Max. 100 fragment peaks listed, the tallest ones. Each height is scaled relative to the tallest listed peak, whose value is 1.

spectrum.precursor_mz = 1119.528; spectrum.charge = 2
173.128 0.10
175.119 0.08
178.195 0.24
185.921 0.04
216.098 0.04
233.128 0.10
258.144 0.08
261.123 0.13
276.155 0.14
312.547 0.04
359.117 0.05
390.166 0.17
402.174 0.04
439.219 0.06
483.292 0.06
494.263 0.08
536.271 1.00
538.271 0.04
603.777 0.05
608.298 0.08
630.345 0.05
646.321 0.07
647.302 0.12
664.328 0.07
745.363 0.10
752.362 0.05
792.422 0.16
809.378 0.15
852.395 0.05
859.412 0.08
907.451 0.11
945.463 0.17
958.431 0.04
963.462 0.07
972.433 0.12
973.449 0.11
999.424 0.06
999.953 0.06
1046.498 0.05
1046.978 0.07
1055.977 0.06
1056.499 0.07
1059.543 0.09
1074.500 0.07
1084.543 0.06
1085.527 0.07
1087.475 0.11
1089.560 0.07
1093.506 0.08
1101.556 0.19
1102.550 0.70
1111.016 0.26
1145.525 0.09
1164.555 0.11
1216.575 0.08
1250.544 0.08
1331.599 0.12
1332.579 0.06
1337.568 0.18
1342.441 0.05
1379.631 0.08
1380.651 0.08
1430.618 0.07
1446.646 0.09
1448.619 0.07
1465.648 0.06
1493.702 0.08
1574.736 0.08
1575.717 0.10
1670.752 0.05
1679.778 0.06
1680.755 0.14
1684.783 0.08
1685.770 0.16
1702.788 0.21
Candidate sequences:
  KLGEMWNNTAADDKQPYEK 0.99
Modifications: none
Molecular formula: C97H148N26O33S
Theoretical neutral mass: 2237.0423 Da
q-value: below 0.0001
Protein: High mobility group protein B1 (HMGB1, P09429)
Residues: 128-146
Neutral mass: 2237.041 Da
Order not fixed by the main ion series: K1-M5, E18-K19
Fragment matches: 276.155 is y2 +EK, 439.219 is y3 +Y, 536.271 is y4 +P, 664.328 is y5 +Q, 792.422 is y6 +K, 907.451 is y7 +D, 1093.506 is y9 +AD, 1164.555 is y10 +A, 1379.631 is y12 +NT, 1493.702 is y13 +N, 1679.778 is y14 +W, 745.363 is b6, 859.412 is b7 +N, 973.449 is b8 +N, 1074.500 is b9 +T, 1145.525 is b10 +A, 1216.575 is b11 +A, 1331.599 is b12 +D, 1446.646 is b13 +D, 1574.736 is b14 +K, 1702.788 is b15 +Q, 258.144 is y2-H2O, 646.321 is y5-H2O, 647.302 is y5-NH3, 1046.978 is y18-NH3(2+), 1056.499 is b9-H2O, 1684.783 is b15-H2O, 1685.770 is b15-NH3, 945.463 is a8, 1111.016 is prec-NH3(2+), 216.098 is internal NT, 233.128 is internal PY-CO, 261.123 is internal PY, 390.166 is internal PYE

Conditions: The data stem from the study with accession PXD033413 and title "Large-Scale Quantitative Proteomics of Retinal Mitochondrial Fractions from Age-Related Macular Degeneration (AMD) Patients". Taxon: Homo sapiens. Conditions of this sample: material: retinal pigment epithelium, organelle-enriched fraction; clinical group: no AMD (Minnesota Grading System stage 1). Proteins were subjected to digestion with trypsin. Spectrometer: Orbitrap Fusion Lumos.